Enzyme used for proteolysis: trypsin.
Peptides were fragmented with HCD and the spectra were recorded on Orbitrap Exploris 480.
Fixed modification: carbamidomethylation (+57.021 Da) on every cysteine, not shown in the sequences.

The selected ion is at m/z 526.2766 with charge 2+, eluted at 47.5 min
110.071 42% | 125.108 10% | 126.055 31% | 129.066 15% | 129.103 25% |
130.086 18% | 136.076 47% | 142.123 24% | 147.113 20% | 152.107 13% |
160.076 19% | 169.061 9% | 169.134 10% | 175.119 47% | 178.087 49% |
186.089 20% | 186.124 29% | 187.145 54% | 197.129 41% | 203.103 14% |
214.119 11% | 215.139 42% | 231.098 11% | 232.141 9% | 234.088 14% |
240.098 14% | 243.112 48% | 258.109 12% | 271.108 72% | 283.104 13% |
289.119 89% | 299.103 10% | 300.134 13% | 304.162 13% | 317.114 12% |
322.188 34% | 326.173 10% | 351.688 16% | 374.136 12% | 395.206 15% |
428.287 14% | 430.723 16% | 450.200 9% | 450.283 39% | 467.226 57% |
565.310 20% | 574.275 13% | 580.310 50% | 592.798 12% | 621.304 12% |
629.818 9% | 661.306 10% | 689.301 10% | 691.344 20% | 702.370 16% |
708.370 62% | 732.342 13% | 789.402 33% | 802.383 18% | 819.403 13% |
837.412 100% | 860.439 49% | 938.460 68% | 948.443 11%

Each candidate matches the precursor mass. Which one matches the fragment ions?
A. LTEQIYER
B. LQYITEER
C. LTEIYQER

Candidate A, LTEQIYER. b and y ions that find a matching peak: 8 for A, 3 for B and 6 for C.

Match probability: 0.99
Peak identities:
175.12 → y1
304.16 → y2
467.23 → y3
580.31 → y4
708.37 → y5
837.41 → y6
938.46 → y7
215.14 → b2
450.20 → y3-NH3
691.34 → y5-NH3
819.40 → y6-H2O
197.13 → b2-H2O
326.17 → b3-H2O
187.15 → a2
136.08 → immonium Y